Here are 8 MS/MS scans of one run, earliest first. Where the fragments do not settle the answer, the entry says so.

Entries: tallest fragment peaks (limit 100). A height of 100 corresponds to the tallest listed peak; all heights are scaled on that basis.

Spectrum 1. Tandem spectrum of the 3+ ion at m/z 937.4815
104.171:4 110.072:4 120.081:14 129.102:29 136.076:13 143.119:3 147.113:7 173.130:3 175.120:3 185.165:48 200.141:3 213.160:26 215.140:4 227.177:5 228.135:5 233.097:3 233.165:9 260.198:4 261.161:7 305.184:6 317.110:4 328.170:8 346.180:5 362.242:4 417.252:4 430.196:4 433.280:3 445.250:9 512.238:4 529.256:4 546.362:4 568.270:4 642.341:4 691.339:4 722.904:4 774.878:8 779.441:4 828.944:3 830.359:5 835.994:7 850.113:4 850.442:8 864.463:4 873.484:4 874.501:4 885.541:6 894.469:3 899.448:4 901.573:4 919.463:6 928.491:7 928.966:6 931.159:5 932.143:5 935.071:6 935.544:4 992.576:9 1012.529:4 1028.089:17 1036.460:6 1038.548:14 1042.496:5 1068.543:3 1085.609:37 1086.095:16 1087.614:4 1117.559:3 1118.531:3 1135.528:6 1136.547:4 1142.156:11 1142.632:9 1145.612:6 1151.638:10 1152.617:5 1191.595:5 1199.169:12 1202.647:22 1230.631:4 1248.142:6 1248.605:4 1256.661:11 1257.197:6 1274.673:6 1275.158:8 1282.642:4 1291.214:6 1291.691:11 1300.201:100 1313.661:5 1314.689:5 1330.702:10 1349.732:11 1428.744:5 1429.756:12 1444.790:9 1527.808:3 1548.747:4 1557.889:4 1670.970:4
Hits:
1. IEKTDDGYNVFVNYLGDEYIVKSK with an M+1 precursor (90%)
Matched intensity: 18%
Backbone bonds with an ion: 10 of 23
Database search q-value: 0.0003
Observed mass: 2809.423 Da (M+1 peak)
What each peak is: 147.113 [y1+] | 362.242 [y3+] | 1038.548 [y9+] | 1151.638 [y10+] | 1314.689 [y11+] | 1428.744 [y12+] | 1527.808 [y13+] | 899.448 [y23+++] | 1036.460 [b9+] | 1135.528 [b10+] | 568.270 [b10++] | 691.339 [b12++] | 129.102 [y1-H2O+] | 828.944 [y14-H2O++] | 215.140 [a2+] | 120.081 [imm F] | 136.076 [imm Y] | 1429.756 [y12+ 13C]

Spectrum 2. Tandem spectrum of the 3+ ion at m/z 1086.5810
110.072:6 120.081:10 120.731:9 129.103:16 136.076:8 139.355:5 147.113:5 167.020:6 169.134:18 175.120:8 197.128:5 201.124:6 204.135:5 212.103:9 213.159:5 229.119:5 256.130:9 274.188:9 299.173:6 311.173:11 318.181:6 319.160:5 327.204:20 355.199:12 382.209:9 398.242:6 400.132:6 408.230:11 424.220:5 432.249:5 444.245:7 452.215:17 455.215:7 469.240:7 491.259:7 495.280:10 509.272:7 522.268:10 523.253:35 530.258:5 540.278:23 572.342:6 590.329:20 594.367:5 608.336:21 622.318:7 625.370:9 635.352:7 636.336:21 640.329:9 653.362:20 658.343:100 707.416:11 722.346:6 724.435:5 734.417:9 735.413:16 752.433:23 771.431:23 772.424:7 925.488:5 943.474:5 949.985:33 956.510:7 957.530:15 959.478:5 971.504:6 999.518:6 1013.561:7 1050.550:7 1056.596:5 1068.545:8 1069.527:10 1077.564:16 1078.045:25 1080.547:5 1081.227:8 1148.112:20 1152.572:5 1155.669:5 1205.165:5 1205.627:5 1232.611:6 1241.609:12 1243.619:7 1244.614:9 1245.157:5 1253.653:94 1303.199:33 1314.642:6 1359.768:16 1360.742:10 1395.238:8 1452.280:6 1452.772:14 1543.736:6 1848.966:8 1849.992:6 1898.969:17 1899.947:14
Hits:
1. TGPVNAIVPNPVTVPSH(+15.99)HGPDVVSVIPELDGK (30%)
2. TGPVNAIVPNPVTVPSHH(+15.99)GPDVVSVIPELDGK (30%)
3. TGPVNAIVPNPVTVPSHHGP(+15.99)DVVSVIPELDGK (5%)
4. TGPVNAIVPNPVTVP(+15.99)SHHGPDVVSVIPELDGK (5%)
Localization is not certain.
Observed mass: 3256.721 Da
What each peak is under the best match: 147.113 [y1+] | 204.135 [y2+] | 319.160 [y3+] | 432.249 [y4+] | 658.343 [y6+] | 771.431 [y7+] | 957.530 [y9+] | 1056.596 [y10+] | 1155.669 [y11+] | 1898.969 [y18+] | 949.985 [y18++] | 999.518 [y19++] | 1148.112 [y22++] | 1253.653 [y24++] | 1303.199 [y25++] | 1395.238 [y27++] | 1452.280 [y28++] | 256.130 [b3+] | 355.199 [b4+] | 469.240 [b5+] | 540.278 [b6+] | 653.362 [b7+] | 752.433 [b8+] | 1359.768 [b14+] | 129.103 [y1-H2O+] | 640.329 [y6-H2O+] | 1245.157 [y24-NH3++] | 452.215 [b5-NH3+] | 522.268 [b6-H2O+] | 523.253 [b6-NH3+] | 635.352 [b7-H2O+] | 636.336 [b7-NH3+] | 734.417 [b8-H2O+] | 735.413 [b8-NH3+] | 327.204 [a4+] | 625.370 [a7+] | 724.435 [a8+] | 169.134 [internal-PV-CO] | 197.128 [internal-PV] | 201.124 [internal-VT] | 212.103 [internal-PN] | 213.159 [internal-IV] | 229.119 [internal-LD] | 299.173 [internal-NAI] | 311.173 [internal-PVN] | 382.209 [internal-PVNA] | 398.242 [internal-VNAI] | 455.215 [internal-PELD] | 509.272 [internal-PNPVT] | 594.367 [internal-PVNAIV] | 110.072 [imm H] | 1452.772 [y28++ 13C]

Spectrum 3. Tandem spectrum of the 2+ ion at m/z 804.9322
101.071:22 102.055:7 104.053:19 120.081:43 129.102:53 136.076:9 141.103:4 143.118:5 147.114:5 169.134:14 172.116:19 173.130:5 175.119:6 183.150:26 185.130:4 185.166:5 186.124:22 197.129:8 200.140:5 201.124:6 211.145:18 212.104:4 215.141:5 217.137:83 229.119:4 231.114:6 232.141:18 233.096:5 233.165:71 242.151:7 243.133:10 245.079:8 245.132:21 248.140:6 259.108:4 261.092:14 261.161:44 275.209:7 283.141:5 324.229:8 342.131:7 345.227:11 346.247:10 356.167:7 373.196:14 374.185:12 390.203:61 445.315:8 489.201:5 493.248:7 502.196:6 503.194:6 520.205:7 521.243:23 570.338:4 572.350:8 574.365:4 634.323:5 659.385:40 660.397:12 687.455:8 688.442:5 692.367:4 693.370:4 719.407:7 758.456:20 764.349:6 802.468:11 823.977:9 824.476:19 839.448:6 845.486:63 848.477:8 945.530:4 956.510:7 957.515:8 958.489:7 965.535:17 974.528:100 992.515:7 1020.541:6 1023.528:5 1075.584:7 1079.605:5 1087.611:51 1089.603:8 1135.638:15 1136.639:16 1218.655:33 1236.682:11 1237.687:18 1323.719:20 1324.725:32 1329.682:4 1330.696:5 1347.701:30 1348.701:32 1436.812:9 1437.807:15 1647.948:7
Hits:
1. FIEMIESVSNIIGR with an M+1 precursor (99%)
Matched intensity: 55%
Backbone bonds with an ion: 11 of 13
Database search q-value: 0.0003
Observed mass: 1607.850 Da (M+1 peak)
What each peak is: 175.119 [y1+] | 232.141 [y2+] | 345.227 [y3+] | 572.350 [y5+] | 659.385 [y6+] | 758.456 [y7+] | 845.486 [y8+] | 974.528 [y9+] | 1087.611 [y10+] | 1218.655 [y11+] | 1347.701 [y12+] | 261.161 [b2+] | 390.203 [b3+] | 521.243 [b4+] | 634.323 [b5+] | 956.510 [y9-H2O+] | 1329.682 [y12-H2O+] | 233.165 [a2+] | 493.248 [a4+] | 215.141 [internal-IE-CO] | 217.137 [internal-MI-CO] | 233.096 [internal-EM-CO] | 243.133 [internal-IE] | 245.132 [internal-MI] | 261.092 [internal-EM] | 102.055 [imm E] | 104.053 [imm M] | 120.081 [imm F] | 957.515 [y9-H2O+ 13C] | 1330.696 [y12-H2O+ 13C] | 1348.701 [y12+ 13C]

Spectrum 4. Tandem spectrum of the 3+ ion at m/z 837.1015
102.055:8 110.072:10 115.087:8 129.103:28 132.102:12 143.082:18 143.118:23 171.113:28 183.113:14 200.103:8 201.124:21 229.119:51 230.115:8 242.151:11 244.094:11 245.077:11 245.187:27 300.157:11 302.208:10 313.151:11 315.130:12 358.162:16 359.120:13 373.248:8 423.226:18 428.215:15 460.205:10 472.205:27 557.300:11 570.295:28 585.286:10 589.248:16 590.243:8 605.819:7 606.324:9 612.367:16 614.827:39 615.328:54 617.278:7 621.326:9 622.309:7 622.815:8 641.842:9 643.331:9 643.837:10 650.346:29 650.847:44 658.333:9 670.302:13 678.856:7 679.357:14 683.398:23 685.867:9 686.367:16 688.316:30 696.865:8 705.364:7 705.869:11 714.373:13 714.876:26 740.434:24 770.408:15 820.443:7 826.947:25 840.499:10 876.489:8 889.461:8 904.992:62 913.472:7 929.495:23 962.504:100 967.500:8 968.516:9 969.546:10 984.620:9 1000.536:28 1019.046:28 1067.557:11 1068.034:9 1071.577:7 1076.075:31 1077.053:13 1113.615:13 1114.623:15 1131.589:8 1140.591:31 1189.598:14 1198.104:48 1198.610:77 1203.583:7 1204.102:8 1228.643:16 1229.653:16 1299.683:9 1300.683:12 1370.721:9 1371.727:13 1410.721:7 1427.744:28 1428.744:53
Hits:
1. IDENIDGVITYRDLAHLFFEK with an M+1 precursor (90%)
2. IDENIDGVITYRDLAHIFFEK with an M+1 precursor (5%)
Mass alone cannot separate the I and L versions.
Matched intensity: 39%
Backbone bonds with an ion: 12 of 20
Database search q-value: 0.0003
Observed mass: 2508.283 Da (M+1 peak)
What each peak is under the best match: 423.226 [y3+] | 570.295 [y4+] | 820.443 [y6+] | 770.408 [y12++] | 826.947 [y13++] | 876.489 [y14++] | 904.992 [y15++] | 962.504 [y16++] | 1019.046 [y17++] | 1076.075 [y18++] | 1140.591 [y19++] | 1198.104 [y20++] | 229.119 [b2+] | 358.162 [b3+] | 472.205 [b4+] | 585.286 [b5+] | 129.103 [y1-H2O+] | 1067.557 [y18-NH3++] | 1131.589 [y19-H2O++] | 1189.598 [y20-NH3++] | 201.124 [a2+] | 300.157 [internal-DLA] | 359.120 [internal-DEN] | 102.055 [imm E] | 110.072 [imm H] | 1198.610 [y20++ 13C]

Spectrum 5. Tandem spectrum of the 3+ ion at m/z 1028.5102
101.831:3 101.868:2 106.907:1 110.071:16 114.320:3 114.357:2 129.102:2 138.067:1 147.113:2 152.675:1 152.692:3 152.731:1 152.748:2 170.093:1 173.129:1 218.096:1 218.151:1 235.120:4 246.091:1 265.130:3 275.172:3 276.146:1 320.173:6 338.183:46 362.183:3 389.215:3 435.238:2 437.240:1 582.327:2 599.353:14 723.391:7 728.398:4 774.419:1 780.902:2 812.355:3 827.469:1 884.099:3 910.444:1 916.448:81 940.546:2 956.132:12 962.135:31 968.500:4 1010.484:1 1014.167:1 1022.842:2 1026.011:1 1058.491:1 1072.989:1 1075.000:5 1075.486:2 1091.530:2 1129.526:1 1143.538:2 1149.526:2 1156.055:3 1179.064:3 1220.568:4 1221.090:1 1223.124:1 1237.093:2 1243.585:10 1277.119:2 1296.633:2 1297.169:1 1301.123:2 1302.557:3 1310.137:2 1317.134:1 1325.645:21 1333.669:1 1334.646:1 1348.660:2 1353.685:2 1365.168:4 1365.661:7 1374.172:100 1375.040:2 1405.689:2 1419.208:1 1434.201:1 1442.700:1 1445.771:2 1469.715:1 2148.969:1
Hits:
1. NMMNFDVEELRIVGTPEILDDEAYIR with an M+1 precursor (50%)
Observed mass: 3082.509 Da (M+1 peak)
What each peak is: 1333.669 [y11+] | 1223.124 [y21++] | 1353.685 [y23++] | 1419.208 [y24++] | 246.091 [b2+] | 218.096 [a2+]

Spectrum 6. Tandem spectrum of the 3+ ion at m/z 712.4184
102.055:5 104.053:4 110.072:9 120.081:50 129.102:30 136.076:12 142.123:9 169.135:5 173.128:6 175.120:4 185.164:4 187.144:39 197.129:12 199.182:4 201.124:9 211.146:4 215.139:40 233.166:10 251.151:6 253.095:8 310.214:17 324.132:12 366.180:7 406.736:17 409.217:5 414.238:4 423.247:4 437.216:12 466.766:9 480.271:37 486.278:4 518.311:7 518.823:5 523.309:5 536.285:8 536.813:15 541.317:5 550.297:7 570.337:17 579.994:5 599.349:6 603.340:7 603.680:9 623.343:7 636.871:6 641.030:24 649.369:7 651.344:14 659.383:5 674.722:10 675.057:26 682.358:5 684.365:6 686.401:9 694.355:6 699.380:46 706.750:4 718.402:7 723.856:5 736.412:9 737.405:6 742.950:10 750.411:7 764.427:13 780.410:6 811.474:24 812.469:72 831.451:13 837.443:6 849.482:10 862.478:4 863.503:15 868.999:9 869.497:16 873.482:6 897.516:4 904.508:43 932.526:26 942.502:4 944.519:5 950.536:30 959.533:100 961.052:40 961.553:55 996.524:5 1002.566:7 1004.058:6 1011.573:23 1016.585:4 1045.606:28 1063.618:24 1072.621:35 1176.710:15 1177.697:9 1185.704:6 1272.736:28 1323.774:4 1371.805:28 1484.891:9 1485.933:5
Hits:
1. LTIADHLVSLLFIERLN(-17.03)GK (70%)
Observed mass: 2134.233 Da
What each peak is: 414.238 [y4+] | 570.337 [y5+] | 699.380 [y6+] | 812.469 [y7+] | 406.736 [y7++] | 959.533 [y8+] | 480.271 [y8++] | 1072.621 [y9+] | 536.813 [y9++] | 1185.704 [y10+] | 1272.736 [y11+] | 636.871 [y11++] | 1371.805 [y12+] | 686.401 [y12++] | 1484.891 [y13+] | 742.950 [y13++] | 811.474 [y14++] | 868.999 [y15++] | 904.508 [y16++] | 603.340 [y16+++] | 961.052 [y17++] | 1011.573 [y18++] | 674.722 [y18+++] | 215.139 [b2+] | 651.344 [b6+] | 764.427 [b7+] | 863.503 [b8+] | 950.536 [b9+] | 1063.618 [b10+] | 1176.710 [b11+] | 1323.774 [b12+] | 129.102 [y1-H2O+] | 682.358 [y6-NH3+] | 942.502 [y8-NH3+] | 1002.566 [y18-H2O++] | 197.129 [b2-H2O+] | 310.214 [b3-H2O+] | 423.247 [b8-H2O++] | 932.526 [b9-H2O+] | 466.766 [b9-H2O++] | 1045.606 [b10-H2O+] | 523.309 [b10-H2O++] | 187.144 [a2+] | 173.128 [internal-SL-CO] | 201.124 [internal-SL] | 251.151 [internal-HL] | 253.095 [internal-DH] | 324.132 [internal-ADH] | 366.180 [internal-DHL] | 437.216 [internal-IADH] | 102.055 [imm E] | 110.072 [imm H] | 120.081 [imm F] | 869.497 [y15++ 13C] | 961.553 [y17++ 13C]

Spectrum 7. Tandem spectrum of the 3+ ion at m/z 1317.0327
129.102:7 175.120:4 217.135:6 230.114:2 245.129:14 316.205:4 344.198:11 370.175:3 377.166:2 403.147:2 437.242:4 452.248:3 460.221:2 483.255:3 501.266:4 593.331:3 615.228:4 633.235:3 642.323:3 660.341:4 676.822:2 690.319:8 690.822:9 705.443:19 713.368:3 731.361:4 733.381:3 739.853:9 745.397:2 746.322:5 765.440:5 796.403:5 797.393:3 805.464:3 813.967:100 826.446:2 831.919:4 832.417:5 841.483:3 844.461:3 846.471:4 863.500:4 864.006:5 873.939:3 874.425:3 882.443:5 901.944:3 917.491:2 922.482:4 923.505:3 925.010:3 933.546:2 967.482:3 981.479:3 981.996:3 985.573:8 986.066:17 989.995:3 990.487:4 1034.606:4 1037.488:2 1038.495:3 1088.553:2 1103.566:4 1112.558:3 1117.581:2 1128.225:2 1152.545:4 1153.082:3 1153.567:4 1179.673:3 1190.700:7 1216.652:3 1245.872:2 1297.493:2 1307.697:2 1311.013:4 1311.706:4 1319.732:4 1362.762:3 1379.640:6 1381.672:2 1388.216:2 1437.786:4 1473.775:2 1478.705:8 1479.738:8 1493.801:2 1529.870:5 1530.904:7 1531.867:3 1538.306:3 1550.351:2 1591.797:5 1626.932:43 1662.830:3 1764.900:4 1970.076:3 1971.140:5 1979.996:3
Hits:
1. DGTETELKYDNLVLATGGTPFVPPIEGVTLDGVFKVR with an M+1 precursor (50%)
2. DGTETEIKYDNLVLATGGTPFVPPIEGVTLDGVFKVR with an M+1 precursor (50%)
Mass alone cannot separate the I and L versions.
Observed mass: 3948.076 Da (M+1 peak)
What each peak is under the best match: 175.120 [y1+] | 705.443 [y6+] | 933.546 [y8+] | 1034.606 [y9+] | 1190.700 [y11+] | 1319.732 [y12+] | 1529.870 [y14+] | 765.440 [y14++] | 1626.932 [y15+] | 813.967 [y15++] | 863.500 [y16++] | 985.573 [y18++] | 403.147 [b4+] | 633.235 [b6+] | 746.322 [b7+] | 874.425 [b8+] | 1037.488 [b9+] | 1379.640 [b12+] | 690.319 [b12++] | 1478.705 [b13+] | 739.853 [b13++] | 1591.797 [b14+] | 796.403 [b14++] | 1662.830 [b15+] | 831.919 [b15++] | 882.443 [b16++] | 989.995 [b19++] | 1038.495 [b20++] | 316.205 [y5-NH3++] | 805.464 [y15-NH3++] | 615.228 [b6-H2O+] | 873.939 [b16-NH3++] | 901.944 [b17-H2O++] | 981.479 [b19-NH3++] | 1153.082 [b22-NH3++] | 1764.900 [b34-H2O++] | 1311.013 [precursor-NH3+++] | 217.135 [internal-PF-CO] | 230.114 [internal-ATG] | 245.129 [internal-PF] | 344.198 [internal-PFV] | 437.242 [internal-PPIE] | 593.331 [internal-PPIEGV] | 690.822 [b12++ 13C] | 832.417 [b15++ 13C] | 864.006 [y16++ 13C] | 986.066 [y18++ 13C]

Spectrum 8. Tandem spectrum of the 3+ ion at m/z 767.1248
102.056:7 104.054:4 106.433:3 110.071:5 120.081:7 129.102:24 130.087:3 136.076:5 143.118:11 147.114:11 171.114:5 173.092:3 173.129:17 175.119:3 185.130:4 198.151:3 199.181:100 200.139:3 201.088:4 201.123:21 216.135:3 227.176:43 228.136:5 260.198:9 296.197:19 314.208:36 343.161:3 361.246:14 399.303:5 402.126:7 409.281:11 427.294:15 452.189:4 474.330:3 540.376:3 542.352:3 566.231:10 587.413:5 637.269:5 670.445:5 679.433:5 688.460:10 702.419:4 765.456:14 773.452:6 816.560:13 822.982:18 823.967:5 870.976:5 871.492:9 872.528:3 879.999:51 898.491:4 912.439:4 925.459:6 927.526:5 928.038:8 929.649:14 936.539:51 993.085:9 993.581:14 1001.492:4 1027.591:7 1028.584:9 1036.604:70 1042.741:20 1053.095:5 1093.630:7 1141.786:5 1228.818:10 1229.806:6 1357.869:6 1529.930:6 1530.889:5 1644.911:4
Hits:
1. IISLLNDGDESVILKTLLTLK with an M+1 precursor (99%)
Matched intensity: 81%
Backbone bonds with an ion: 18 of 20
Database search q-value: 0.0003
Observed mass: 2298.353 Da (M+1 peak)
What each peak is: 147.114 [y1+] | 260.198 [y2+] | 361.246 [y3+] | 474.330 [y4+] | 587.413 [y5+] | 688.460 [y6+] | 816.560 [y7+] | 929.649 [y8+] | 1042.741 [y9+] | 1141.786 [y10+] | 1228.818 [y11+] | 1357.869 [y12+] | 679.433 [y12++] | 1529.930 [y14+] | 765.456 [y14++] | 822.982 [y15++] | 879.999 [y16++] | 936.539 [y17++] | 993.085 [y18++] | 1036.604 [y19++] | 227.176 [b2+] | 314.208 [b3+] | 427.294 [b4+] | 540.376 [b5+] | 129.102 [y1-H2O+] | 130.087 [y1-NH3+] | 670.445 [y6-H2O+] | 871.492 [y16-NH3++] | 927.526 [y17-H2O++] | 928.038 [y17-NH3++] | 1027.591 [y19-H2O++] | 296.197 [b3-H2O+] | 409.281 [b4-H2O+] | 199.181 [a2+] | 173.129 [internal-IS-CO] | 200.139 [internal-LN-CO] | 201.123 [internal-IS] | 228.136 [internal-LN] | 343.161 [internal-LND] | 402.126 [internal-NDGD] | 102.056 [imm E] | 993.581 [y18++ 13C]

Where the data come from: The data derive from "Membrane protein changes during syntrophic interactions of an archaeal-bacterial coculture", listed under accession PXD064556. Species listed for the study: Nitratidesulfovibrio vulgaris str. Hildenborough and Methanococcus maripaludis S2. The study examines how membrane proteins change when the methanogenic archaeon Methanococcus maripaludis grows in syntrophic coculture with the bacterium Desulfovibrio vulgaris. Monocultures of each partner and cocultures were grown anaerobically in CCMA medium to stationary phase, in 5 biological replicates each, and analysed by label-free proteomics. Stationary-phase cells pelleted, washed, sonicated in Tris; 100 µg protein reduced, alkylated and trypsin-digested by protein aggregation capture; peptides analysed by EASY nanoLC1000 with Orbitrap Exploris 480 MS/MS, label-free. Sample details: treatment: monoculture; material: whole cells; medium: CCMA medium, anaerobic, 37 °C; time: stationary phase. Digestion of the proteins employed trypsin. MS2 spectra: HCD, acquired on Orbitrap Exploris 480.